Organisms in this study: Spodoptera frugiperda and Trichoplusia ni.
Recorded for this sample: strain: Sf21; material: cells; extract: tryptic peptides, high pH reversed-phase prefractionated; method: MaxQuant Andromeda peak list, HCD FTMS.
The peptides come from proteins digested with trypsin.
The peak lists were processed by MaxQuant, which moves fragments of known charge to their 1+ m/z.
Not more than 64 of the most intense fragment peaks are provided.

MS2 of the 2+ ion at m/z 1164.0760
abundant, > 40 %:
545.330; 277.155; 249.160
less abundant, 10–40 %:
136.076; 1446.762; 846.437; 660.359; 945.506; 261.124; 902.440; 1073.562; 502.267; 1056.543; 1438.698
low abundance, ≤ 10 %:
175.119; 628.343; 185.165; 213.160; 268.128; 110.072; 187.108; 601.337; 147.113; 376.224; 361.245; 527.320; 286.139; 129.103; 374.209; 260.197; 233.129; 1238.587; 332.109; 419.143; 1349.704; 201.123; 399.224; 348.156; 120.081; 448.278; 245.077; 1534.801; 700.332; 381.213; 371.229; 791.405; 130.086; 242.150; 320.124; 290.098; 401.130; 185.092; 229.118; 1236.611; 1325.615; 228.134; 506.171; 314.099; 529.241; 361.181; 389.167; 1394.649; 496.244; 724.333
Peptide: YLVSSDESPYIQVWDPSTLK
Estimated confidence: firm, 99%
Alternatives: none close
Mods: none
Formula: C107H159N23O35
Monoisotopic mass: 2326.1369 Da
Precursor error: +0.2 ppm
Matched intensity: 82%
Cleavages seen: 13 of 19
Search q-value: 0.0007
Neutral mass: 2326.137 Da
Order taken from the database: Y1-L2, S4-S8, Y10-I11
Matched peaks:
* 545.330 = y5
* 277.155 = b2
* 249.160 = a2
* 136.076 = imm Y
* 1446.762 = y12
* 846.437 = y7
* 660.359 = y6
* 945.506 = y8
* 261.124 = internal-PY
* 1073.562 = y9
* 502.267 = internal-PYIQ
* 1056.543 = y9-NH3
* 185.165 = internal-LV-CO
* 213.160 = internal-LV
* 268.128 = internal-PST-H2O
* 187.108 = internal-VS
* 601.337 = internal-PYIQV
* 147.113 = y1
* 376.224 = b3
* 361.245 = y3
* 527.320 = y5-H2O
* 286.139 = internal-PST
* 129.103 = y1-H2O
* 374.209 = internal-PYI
* 260.197 = y2
* 233.129 = internal-PY-CO
* 332.109 = internal-SDE
* 419.143 = internal-SSDE
* 1349.704 = y11
* 399.224 = internal-PSTL
* 348.156 = internal-SPY
* 448.278 = y4
* 245.077 = internal-DE
* 130.086 = y1-NH3
* 242.150 = internal-IQ
* 290.098 = internal-SSD
* 185.092 = internal-SP
* 228.134 = internal-QV
* 314.099 = internal-SDE-H2O
* 529.241 = internal-QVWD
* 389.167 = internal-VSSD